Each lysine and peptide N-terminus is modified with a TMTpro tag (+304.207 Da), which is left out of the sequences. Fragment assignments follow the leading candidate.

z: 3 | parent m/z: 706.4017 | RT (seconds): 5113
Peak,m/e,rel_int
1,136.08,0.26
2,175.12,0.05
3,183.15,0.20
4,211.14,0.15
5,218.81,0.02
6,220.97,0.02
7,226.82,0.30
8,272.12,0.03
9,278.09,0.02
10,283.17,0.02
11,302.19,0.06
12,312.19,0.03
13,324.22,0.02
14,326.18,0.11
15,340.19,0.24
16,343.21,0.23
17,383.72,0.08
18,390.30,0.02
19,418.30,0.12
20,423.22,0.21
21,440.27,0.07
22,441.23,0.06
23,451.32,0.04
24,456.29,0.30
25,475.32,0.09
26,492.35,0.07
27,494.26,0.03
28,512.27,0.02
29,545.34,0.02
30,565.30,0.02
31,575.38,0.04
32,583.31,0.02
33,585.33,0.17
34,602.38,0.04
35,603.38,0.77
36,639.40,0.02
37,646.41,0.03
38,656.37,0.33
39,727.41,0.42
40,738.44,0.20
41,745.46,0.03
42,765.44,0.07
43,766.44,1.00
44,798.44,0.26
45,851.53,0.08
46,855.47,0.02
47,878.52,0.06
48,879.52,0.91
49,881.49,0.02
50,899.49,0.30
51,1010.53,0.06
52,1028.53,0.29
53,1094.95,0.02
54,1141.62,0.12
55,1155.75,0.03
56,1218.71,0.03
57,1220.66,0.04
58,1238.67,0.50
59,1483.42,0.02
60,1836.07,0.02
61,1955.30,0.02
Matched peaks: {"175.12": "y1", "343.21": "y3", "456.29": "y4", "585.33": "y5", "656.37": "y6", "727.41": "y7", "798.44": "y8", "899.49": "y9", "1028.53": "y10", "1141.62": "y11", "1238.67": "y12", "418.30": "b1", "475.32": "b2", "603.38": "b3", "766.44": "b4", "879.52": "b5", "1218.71": "b8", "326.18": "y3-17", "881.49": "y9-18", "1010.53": "y10-18", "1220.66": "y12-18", "390.30": "a1", "575.38": "a3", "738.44": "a4", "851.53": "a5", "183.15": "internal LP-28", "211.14": "internal LP", "272.12": "internal AAE", "324.22": "internal LPL", "340.19": "internal PLE", "441.23": "internal PLET", "512.27": "internal PLETA", "583.31": "internal PLETAA", "136.08": "Imm-Y"}
Top hit: LGQYLPLETAAAEIPAR (0.99)
Mods: only the fixed ones
Chemical formula: C90[13C]7H158N22[15N]2O28
Calculated mass: 2116.1853 Da
Error: -1.0 ppm
Backbone bonds with an ion: 15 of 16
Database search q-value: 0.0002
From protein: Uncharacterized protein (Bd3761, Q6MH04)
Residues whose order the peaks leave open: P15-A16

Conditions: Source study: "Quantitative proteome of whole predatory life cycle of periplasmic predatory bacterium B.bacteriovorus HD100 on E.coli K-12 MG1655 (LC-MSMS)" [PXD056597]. The biological source of the sample is Bdellovibrio bacteriovorus HD100. The sample: strain: HD100 and K-12 MG1655; material: cell pellet; genotype: wild type; medium: Ca/HEPES buffer. Cleaved with trypsin. Which instrument? Orbitrap Fusion Lumos.